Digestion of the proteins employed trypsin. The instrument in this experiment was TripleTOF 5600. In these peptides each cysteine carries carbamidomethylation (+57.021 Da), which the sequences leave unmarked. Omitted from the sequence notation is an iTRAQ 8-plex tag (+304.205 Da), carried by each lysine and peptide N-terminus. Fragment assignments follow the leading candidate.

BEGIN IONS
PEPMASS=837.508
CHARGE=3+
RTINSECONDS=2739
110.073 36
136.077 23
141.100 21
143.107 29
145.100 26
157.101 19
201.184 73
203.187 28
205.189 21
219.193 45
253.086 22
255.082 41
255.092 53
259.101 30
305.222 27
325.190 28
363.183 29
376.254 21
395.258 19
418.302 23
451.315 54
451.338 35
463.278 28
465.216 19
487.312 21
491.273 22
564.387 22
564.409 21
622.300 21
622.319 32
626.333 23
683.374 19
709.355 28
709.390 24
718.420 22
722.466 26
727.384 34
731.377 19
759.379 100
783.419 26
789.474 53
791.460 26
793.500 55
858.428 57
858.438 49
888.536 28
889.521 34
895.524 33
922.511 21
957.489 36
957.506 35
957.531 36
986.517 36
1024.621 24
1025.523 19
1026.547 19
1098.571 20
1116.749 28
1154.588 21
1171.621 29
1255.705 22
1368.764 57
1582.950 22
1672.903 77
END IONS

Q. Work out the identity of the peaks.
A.
- 451.32: y1 +K
- 722.47: y4 +ALS
- 793.50: y5 +A
- 491.27: b2 +GE
- 858.44: b5 +MHV
- 957.51: b6 +V
- 463.28: a2
- 110.07: imm(H)

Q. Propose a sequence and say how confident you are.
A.
- GEMHVVPVQLPLIAALSK	0.99

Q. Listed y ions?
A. y1, y4 and y5.